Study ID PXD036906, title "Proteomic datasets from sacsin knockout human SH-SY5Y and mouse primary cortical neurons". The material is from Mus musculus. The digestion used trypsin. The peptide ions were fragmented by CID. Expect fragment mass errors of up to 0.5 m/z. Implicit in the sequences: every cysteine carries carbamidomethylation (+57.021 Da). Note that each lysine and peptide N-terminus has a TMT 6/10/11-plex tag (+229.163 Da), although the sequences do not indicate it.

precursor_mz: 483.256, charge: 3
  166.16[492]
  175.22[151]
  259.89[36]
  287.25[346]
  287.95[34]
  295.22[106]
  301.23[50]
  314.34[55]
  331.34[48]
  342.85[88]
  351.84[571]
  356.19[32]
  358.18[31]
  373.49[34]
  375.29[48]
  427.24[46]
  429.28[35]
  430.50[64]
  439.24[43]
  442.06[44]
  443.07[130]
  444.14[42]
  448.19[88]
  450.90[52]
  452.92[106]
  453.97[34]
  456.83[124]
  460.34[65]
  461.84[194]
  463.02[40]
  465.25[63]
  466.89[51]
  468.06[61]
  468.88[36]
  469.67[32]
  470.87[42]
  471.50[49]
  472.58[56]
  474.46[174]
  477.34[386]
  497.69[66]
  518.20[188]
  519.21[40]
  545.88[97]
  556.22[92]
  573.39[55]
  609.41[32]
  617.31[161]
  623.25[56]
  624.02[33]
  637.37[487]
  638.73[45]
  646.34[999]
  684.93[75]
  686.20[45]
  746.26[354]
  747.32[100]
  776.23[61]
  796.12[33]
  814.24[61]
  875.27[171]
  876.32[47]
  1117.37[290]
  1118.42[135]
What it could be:
1. QCVEEIERR (0.99)
Chemical formula: C56[13C]4H103N18[15N]O20S; Calculated mass: 1446.7452 Da; Bonds covered: 8 of 8; Protein match: Breakpoint cluster region protein (Bcr, Q6PAJ1); Protein positions: 1072-1080; Neutral mass: 1446.746 Da; Order not shown by the fragments: none
Annotation: y1 = 175.22 | y2 = 331.34 | y2^2 = 166.16 | y3 = 460.34 | y4 = 573.39 | y4^2 = 287.25 | y5^2 = 351.84 | y8^2 = 545.88 | b1 = 358.18 | b2 = 518.20 | b3 = 617.31 | b4 = 746.26 | b5 = 875.27 | b7 = 1117.37 | b8^2 = 637.37 | y3-17 = 443.07 | y4-17 = 556.22 | y5-18^2 = 342.85 | y7-18^2 = 456.83 | p-18^3 = 477.34 | y3-17 M+1 = 444.14 | b2 M+1 = 519.21 | b4 M+1 = 747.32 | b5 M+1 = 876.32 | b7 M+1 = 1118.42